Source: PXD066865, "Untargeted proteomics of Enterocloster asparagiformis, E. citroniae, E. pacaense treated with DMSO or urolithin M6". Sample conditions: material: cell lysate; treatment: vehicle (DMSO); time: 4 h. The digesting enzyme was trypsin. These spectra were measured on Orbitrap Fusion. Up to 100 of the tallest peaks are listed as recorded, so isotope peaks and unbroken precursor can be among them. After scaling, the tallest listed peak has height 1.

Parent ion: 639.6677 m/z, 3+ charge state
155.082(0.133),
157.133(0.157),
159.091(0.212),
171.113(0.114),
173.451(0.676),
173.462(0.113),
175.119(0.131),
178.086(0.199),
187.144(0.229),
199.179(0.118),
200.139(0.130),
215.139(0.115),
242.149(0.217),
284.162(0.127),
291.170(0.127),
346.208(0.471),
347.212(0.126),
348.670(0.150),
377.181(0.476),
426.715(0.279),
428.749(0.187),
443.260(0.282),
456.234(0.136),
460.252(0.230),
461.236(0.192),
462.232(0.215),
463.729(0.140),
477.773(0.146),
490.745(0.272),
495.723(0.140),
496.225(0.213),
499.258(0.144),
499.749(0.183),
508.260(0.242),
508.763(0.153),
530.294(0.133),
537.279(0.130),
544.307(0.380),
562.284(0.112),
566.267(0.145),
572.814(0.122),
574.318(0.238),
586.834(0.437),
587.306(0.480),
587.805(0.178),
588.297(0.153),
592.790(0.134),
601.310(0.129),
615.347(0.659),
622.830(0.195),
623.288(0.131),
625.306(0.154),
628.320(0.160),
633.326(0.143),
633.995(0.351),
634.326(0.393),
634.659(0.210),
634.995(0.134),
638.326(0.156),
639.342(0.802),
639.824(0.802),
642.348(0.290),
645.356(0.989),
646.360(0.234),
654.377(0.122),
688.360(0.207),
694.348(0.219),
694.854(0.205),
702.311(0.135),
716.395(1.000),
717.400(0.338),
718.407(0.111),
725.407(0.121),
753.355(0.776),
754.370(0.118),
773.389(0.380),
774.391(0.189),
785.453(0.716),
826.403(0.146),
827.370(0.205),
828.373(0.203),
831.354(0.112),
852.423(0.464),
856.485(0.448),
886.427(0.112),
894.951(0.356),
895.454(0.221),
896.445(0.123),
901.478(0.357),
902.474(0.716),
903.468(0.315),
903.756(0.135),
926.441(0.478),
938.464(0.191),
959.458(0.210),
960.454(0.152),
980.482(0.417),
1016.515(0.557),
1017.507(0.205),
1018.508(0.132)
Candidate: KGEDIVMKNWAAIDAGAK
ID confidence: 99%
Chemical formula: C84H137N23O26S; Mass error: -0.7 ppm; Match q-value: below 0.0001; Species: [Clostridium] asparagiforme; Neutral mass: 1915.981 Da
Matched peaks:
159.091 immonium W
200.139 y2-H2O
346.208 y4
347.212 y4 iso1
461.236 y5
499.258 b9-H2O(2+)
499.749 b9-NH3(2+)
508.260 b9(2+)
508.763 b9(2+) iso1
572.814 y11(2+)
574.318 y6
592.790 b10-NH3(2+)
601.310 b10(2+)
628.320 y7-NH3
633.995 p-NH3(3+)
634.326 p-NH3(3+) iso1
634.659 p-NH3(3+) iso2
634.995 p-NH3(3+) iso3
642.348 b6
645.356 y7
646.360 y7 iso1
716.395 y8
717.400 y8 iso1
718.407 y8 iso2
773.389 b7
774.391 b7 iso1
886.427 y17-NH3(2+)
894.951 y17(2+)
895.454 y17(2+) iso1
901.478 b8
902.474 y9
1016.515 y10